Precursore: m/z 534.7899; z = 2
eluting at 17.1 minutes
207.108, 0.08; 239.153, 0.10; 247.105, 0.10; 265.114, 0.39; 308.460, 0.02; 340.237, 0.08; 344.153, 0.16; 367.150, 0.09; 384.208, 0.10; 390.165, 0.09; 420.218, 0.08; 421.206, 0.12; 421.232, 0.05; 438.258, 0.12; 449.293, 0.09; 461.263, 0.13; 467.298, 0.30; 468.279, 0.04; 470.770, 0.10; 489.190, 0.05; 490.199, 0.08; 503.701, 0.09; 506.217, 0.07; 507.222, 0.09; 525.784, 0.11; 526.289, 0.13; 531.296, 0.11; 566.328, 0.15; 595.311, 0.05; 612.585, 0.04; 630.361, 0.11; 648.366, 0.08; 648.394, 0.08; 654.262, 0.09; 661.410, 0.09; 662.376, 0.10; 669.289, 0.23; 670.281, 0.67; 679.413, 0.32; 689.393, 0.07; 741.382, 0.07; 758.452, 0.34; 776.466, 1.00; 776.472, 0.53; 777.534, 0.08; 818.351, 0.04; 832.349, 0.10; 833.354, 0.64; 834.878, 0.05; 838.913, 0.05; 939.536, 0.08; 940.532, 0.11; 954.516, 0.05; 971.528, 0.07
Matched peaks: 776.466 = y6+, 679.413 = y5+, 467.298 = PLKQ internal, 566.328 = y4+, 526.289 = parent-H2O++ isotope, 421.206 = y3-NH3+, 525.784 = parent-H2O++, 630.361 = PLKQY internal, 390.165 = b3+, 939.536 = y7+
Matches:
  EYPLKQYK | 98%
Mods: none
Molecular formula: C51H77N11O14
Calculated mass: 1067.5651 Da
Precursor error: +0.1 ppm
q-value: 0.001
Source protein: Ferredoxin subunit of nitrite reductase or a ring-hydroxylating dioxygenase (SAMN05444388_101341, A0A1M5GBM2)
Residues: 118-125
Species: Flavobacterium johnsoniae
Neutral mass: 1067.565 Da
Order taken from the database: K5-K8

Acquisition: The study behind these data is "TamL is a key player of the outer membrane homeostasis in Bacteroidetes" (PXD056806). The sample material stems from Flavobacterium johnsoniae. Sample details: medium: CYE medium. Digestion enzyme: trypsin. The instrument was timsTOF Pro.